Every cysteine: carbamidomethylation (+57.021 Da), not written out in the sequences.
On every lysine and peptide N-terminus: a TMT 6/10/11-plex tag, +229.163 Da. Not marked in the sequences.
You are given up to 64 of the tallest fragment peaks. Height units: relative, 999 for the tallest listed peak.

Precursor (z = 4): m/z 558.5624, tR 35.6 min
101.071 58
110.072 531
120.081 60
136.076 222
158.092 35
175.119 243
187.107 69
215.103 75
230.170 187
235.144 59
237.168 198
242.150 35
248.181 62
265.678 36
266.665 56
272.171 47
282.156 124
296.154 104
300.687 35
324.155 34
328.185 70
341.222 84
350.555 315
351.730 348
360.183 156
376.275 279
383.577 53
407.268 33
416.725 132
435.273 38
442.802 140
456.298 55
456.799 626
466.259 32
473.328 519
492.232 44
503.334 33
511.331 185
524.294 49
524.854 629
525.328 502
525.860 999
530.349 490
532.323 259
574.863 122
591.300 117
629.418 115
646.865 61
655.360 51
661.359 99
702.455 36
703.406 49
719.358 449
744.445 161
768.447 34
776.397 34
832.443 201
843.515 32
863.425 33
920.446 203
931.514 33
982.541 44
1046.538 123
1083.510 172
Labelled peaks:
m/z 175.12: y1 +R
m/z 435.27: y3 +FI
m/z 532.32: y4 +P
m/z 266.67: y4^2+
m/z 776.40: y6 +DE
m/z 863.43: y7 +S
m/z 920.45: y8 +G
m/z 1083.51: y9 +Y
m/z 702.46: b2 +KD
m/z 351.73: b2^2+
m/z 456.80: b4^2+ +PL
m/z 525.33: b5^2+ +H
m/z 350.56: b5^3+
m/z 574.86: b6^2+ +V
m/z 383.58: b6^3+
m/z 524.29: b10^3+
m/z 158.09: y1-NH3
m/z 110.07: imm(H)
m/z 120.08: imm(F)
m/z 136.08: imm(Y)
m/z 230.17: tag ion
Best match: KDPLHVYGSDEPFIR (99%)
Modified residues: only the fixed ones | Calculated monoisotopic mass: 2230.2152 Da | Precursor mass error: +2.4 ppm | Matched intensity: 39% | Cleavages seen: 11 of 14 | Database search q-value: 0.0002

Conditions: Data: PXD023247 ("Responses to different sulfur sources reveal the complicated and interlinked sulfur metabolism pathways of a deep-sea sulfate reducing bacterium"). The analysed material came from Oceanidesulfovibrio marinus. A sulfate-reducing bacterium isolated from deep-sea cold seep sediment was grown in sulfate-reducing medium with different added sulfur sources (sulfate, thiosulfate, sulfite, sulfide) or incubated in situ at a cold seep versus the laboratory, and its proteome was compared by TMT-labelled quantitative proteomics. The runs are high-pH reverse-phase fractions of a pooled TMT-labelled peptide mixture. Recorded for this sample: run type: fraction series; strain: CS1; material: cells. The sample was digested using trypsin. Spectra from Q Exactive Plus, fragmentation method HCD.